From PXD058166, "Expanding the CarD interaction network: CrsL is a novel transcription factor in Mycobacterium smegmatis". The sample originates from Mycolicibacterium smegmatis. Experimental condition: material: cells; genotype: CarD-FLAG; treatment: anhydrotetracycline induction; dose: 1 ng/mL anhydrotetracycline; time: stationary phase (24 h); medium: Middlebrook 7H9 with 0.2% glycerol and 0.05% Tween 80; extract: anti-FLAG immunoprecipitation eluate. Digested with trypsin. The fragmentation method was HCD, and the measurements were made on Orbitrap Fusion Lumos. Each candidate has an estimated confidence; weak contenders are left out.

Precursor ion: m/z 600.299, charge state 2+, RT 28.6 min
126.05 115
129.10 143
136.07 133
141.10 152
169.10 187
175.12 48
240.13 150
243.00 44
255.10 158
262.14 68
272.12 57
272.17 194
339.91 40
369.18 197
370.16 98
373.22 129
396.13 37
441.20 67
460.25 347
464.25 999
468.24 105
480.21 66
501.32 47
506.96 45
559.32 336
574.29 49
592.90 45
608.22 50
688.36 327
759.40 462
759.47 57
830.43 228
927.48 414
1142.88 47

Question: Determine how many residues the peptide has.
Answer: 11 residues long.

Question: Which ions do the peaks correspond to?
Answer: {"internal PA-CO": 141.10, "internal PA": 169.10, "y1": 175.12, "internal PAA": 240.13, "b2-H2O": 255.10, "internal AAE": 272.12, "y2": 272.17, "internal EPAA": 369.18, "b3": 370.16, "y3": 373.22, "b4": 441.20, "y4": 460.25, "y9^2": 464.25, "internal PAAEV": 468.24, "y5": 559.32, "y6": 688.36, "y7": 759.40, "y8": 830.43, "y9": 927.48}

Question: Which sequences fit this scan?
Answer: [+42.0106]-TEPAAEVSTPR, 99%

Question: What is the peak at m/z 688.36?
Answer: The peak at m/z 688.36 belongs to y6, i.e. the last 6 residues (EVSTPR), charge 1+.

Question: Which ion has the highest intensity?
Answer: That peak, m/z 464.25, is y9^2: the last 9 residues (PAAEVSTPR), charge 2+.